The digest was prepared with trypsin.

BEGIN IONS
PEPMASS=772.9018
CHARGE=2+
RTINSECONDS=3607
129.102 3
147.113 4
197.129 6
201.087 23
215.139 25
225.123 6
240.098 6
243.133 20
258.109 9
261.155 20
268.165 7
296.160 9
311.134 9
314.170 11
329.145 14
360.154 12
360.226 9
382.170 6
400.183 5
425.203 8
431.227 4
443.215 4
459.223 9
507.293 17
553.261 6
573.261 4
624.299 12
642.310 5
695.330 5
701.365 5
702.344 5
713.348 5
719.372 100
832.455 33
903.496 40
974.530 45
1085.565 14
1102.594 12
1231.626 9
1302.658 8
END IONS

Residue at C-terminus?
Lysine [K].

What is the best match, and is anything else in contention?
ELAEQAALPDFVNK, 0.99

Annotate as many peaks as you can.
129.10 y(1)-H2O, 147.11 y(1), 201.09 int AE, 215.14 a(2), 225.12 b(2)-H2O, 240.10 int EQ-H2O, 243.13 b(2), 258.11 int EQ, 261.16 y(2), 296.16 b(3)-H2O, 311.13 int AEQ-H2O, 314.17 b(3), 329.15 int AEQ, 360.15 int PDF, 360.23 y(3), 400.18 int AEQA, 425.20 b(4)-H2O, 443.22 b(4), 459.22 int PDFV, 507.29 y(4), 553.26 b(5)-H2O, 624.30 b(6)-H2O, 642.31 b(6), 695.33 b(7)-H2O, 701.37 y(6)-H2O, 702.34 y(6)-NH3, 713.35 b(7), 719.37 y(6), 832.46 y(7), 903.50 y(8), 974.53 y(9), 1085.57 y(10)-NH3, 1102.59 y(10), 1231.63 y(11), 1302.66 y(12)

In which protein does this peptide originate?
Citrate synthase (SMACR_05990, A0A8S8ZT26), residues 140 to 153.

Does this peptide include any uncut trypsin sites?
No.

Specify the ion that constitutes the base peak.
m/z: 719.372 | Ion: y(6) | Description: the last 6 residues (PDFVNK), charge 1+

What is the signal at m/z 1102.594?
That peak, m/z 1102.594, is y(10): the last 10 residues (QAALPDFVNK), charge 1+.